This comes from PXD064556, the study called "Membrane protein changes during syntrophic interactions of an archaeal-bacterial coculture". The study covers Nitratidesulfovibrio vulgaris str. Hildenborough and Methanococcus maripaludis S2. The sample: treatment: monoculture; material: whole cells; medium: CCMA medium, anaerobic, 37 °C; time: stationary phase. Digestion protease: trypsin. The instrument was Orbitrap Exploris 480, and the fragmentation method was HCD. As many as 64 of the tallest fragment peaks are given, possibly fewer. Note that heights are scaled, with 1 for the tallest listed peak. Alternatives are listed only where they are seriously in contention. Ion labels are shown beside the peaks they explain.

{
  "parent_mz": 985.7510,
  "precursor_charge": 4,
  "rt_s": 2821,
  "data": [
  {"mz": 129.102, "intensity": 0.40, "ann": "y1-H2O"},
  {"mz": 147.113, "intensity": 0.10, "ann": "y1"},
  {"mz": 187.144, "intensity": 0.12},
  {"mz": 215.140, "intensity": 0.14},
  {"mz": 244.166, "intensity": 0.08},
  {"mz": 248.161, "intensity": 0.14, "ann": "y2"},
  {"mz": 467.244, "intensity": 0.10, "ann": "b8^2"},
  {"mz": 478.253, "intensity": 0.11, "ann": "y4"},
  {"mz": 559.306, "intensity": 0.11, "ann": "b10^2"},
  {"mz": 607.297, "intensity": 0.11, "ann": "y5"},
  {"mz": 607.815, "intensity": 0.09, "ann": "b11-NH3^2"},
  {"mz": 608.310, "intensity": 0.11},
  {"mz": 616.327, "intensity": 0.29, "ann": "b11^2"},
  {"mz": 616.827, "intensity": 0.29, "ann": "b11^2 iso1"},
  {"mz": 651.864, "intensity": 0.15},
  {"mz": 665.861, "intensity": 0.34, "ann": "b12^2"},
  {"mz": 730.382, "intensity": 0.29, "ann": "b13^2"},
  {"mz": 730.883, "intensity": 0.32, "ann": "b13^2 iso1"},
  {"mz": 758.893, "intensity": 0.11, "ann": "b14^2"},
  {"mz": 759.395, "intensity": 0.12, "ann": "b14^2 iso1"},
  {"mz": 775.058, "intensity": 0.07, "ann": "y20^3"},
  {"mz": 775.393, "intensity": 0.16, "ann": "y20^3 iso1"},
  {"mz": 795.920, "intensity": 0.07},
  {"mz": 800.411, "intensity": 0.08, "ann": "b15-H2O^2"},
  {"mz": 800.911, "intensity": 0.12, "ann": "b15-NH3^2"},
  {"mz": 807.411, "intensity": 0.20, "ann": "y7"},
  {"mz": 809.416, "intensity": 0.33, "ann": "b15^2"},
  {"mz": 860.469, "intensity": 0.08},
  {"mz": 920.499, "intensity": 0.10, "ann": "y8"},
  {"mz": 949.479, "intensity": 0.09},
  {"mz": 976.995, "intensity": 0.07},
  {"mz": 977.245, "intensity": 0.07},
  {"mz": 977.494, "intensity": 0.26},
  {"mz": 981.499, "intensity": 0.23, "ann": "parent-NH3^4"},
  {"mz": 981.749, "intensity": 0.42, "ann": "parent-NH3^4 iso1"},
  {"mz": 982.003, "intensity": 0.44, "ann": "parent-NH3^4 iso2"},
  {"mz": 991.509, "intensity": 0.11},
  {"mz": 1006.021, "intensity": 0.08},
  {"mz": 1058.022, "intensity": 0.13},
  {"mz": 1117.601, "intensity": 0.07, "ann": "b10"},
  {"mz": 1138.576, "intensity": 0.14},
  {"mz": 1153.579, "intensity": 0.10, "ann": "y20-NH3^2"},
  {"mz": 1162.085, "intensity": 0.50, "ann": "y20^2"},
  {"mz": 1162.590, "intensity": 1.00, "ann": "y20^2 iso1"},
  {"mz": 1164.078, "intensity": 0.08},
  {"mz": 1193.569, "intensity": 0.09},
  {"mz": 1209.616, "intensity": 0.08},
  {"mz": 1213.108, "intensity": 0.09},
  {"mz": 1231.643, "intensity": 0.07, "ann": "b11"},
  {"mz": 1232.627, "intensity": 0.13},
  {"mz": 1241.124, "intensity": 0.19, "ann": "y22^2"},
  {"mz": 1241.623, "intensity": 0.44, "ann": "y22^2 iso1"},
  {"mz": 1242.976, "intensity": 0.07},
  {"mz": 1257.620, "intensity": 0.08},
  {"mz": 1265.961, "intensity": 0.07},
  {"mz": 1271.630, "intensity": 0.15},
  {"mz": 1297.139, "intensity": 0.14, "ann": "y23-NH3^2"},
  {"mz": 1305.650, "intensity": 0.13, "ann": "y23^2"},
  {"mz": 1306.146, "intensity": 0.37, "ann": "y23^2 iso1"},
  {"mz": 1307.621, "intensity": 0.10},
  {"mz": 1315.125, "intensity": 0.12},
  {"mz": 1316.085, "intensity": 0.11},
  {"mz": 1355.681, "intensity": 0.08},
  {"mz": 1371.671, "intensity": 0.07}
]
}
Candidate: KSGFERLDIANVEGTPSEIFNDTEKELLSIETETK
How sure: fairly high
PTMs: none; Molecular formula: C171H275N43O63; Monoisotopic mass: 3938.9637 Da; Precursor mass error: +2.8 ppm; Matched intensity: 73%; Backbone bonds with an ion: 13 of 34; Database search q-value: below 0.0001; Protein: A-type ATP synthase subunit I (atpI, Q6LYF2); Location: 230-264; Neutral mass: 3938.975 Da